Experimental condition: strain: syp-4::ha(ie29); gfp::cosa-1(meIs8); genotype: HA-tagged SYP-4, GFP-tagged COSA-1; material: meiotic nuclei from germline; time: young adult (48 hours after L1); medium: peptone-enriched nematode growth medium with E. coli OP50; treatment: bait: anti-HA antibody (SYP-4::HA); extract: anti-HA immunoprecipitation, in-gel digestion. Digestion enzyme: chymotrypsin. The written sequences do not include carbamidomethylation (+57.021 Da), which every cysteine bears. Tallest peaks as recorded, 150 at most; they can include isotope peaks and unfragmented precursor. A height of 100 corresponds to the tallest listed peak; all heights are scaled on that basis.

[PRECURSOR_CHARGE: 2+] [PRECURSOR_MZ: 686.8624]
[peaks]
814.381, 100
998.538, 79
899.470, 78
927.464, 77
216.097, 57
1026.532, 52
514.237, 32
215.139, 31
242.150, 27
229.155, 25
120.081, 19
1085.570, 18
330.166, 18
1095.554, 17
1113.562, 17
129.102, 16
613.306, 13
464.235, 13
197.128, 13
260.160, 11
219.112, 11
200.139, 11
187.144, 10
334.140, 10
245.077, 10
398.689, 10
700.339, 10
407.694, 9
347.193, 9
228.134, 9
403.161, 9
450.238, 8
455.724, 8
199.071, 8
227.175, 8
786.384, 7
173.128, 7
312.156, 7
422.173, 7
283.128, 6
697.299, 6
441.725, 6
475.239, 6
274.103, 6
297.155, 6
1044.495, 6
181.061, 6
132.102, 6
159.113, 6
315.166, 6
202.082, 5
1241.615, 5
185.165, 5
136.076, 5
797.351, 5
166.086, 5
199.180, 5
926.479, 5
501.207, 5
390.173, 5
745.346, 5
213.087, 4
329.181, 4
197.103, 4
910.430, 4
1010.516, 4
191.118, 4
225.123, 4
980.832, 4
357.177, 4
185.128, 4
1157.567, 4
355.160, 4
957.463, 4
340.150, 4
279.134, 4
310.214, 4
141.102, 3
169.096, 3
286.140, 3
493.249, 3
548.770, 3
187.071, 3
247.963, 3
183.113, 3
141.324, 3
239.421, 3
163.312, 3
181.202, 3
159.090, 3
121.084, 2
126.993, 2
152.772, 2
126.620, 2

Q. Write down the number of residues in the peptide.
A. Length: 13 residues.

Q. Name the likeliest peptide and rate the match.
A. GRQGDVSNIVSQL - 0.99

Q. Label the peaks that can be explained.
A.
y1	132.102
y2	260.160
y3	347.193
b5	514.237
b6	613.306
b7	700.339
b8	814.381
b8^2	407.694
b9	927.464
b9^2	464.235
b10	1026.532
b11	1113.562
b12	1241.615
y2-H2O	242.150
y3-H2O	329.181
y3-NH3	330.166
b2-NH3	197.103
b8-NH3	797.351
b8-H2O^2	398.689
b9-NH3	910.430
b9-NH3^2	455.724
b11-H2O	1095.554
b11-NH3^2	548.770
a8	786.384
a9	899.470
a10	998.538
a11	1085.570
int. SNI-H2O	297.155
int. SNI	315.166

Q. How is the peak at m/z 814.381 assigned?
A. Peak at m/z 814.381, assigned b8: the first 8 residues (GRQGDVSN), charge 1+.

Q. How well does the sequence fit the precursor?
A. The theoretical m/z is 686.8626, which gives an error of -0.3 ppm.